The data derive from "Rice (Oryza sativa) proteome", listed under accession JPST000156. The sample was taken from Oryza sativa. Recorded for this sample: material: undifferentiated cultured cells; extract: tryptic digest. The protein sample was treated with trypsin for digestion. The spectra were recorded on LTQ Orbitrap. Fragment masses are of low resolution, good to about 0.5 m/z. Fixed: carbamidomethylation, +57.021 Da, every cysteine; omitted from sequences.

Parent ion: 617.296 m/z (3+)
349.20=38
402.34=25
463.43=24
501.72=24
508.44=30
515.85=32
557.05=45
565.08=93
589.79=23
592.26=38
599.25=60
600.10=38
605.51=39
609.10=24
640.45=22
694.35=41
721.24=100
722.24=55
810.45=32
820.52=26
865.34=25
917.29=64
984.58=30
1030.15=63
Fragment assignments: 592.26 [y5]; 820.52 [y7 +VE]; 810.45 [y14^2+]; 917.29 [b8]; 515.85 [b9^2+ +I]; 694.35 [b12^2+ +VEE]; 565.08 [y10^2+ or b10^2+]; 721.24 [y6 or b6]
Sequences that fit:
  MVMDLMPVIVEEDSNK: 90%
Modifications: none
Bonds covered: 5 of 15
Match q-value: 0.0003